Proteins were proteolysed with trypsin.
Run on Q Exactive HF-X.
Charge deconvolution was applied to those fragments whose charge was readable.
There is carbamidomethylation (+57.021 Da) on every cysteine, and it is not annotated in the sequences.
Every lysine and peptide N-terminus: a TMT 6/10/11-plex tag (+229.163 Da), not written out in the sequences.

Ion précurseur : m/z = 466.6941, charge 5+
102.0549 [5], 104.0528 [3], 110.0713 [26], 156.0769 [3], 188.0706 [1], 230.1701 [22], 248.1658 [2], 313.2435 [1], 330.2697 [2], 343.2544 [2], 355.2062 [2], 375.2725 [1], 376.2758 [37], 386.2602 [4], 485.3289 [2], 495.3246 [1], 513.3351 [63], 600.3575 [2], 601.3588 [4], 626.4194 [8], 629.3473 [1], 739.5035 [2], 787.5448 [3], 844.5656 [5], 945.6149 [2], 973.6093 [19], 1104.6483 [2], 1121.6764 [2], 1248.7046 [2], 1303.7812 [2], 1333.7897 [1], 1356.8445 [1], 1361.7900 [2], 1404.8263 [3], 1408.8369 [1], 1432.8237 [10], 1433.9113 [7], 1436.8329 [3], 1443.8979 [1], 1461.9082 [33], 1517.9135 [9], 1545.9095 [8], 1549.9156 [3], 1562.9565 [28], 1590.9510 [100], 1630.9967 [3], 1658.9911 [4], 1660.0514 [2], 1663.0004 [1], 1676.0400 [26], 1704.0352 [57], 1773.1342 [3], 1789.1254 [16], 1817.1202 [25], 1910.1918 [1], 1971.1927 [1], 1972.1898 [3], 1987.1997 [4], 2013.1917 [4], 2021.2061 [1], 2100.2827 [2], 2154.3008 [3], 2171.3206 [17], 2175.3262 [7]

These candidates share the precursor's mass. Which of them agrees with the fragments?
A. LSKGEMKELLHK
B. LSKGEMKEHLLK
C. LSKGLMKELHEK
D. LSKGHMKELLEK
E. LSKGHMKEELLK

A, peptide LSKGEMKELLHK. Count the b and y ions that match: 15 for A, 11 for B, 5 for C, 5 for D and 5 for E.

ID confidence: very high
Explained peaks: {"102.05": "E immonium", "104.05": "M immonium", "110.07": "H immonium", "230.17": "tag ion", "343.25": "b1+", "376.28": "y1+", "495.32": "y2-H2O+", "513.34": "y2+", "626.42": "y3+", "739.50": "y4+", "787.54": "b3+", "844.57": "b4+", "945.61": "a5+", "973.61": "b5+", "1104.65": "b6+", "1356.84": "y7+", "1433.91": "a7+", "1443.90": "b7-H2O+", "1461.91": "b7+", "1562.96": "a8+", "1590.95": "b8+", "1676.04": "a9+", "1704.04": "b9+", "1789.13": "a10+", "1817.12": "b10+", "1987.20": "y11+"}